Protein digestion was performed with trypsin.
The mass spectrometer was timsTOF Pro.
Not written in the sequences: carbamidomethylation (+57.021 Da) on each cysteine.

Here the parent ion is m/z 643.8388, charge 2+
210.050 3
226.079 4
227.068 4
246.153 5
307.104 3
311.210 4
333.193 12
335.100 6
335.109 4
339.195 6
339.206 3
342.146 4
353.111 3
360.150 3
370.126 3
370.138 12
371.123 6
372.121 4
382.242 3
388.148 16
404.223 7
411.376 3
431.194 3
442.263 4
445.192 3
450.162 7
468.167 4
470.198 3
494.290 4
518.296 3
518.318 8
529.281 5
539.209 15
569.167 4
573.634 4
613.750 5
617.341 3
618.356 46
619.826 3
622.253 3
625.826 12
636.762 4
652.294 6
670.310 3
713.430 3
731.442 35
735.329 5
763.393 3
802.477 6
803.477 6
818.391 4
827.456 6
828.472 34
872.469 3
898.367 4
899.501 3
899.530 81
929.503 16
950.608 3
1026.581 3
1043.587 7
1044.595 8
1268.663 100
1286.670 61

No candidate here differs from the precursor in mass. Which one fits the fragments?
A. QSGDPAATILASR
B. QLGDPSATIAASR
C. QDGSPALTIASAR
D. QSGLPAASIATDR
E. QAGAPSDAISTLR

C

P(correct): 0.99
Identified fragments: 899.530 is y9, 1286.670 is p, 618.356 is y6, 731.442 is y7, 388.148 is b4, 539.209 is b6-NH3, 370.138 is b4-H2O, 333.193 is y3, 1044.595 is y11 isotope, 404.223 is y4, 1043.587 is y11, 371.123 is b4-NH3, 652.294 is b7-NH3, 803.477 is y8 isotope, 802.477 is y8, 246.153 is y2, 226.079 is b2-H2O, 227.068 is b2-NH3, 468.167 is b5-NH3, 360.150 is a4, 713.430 is y7-H2O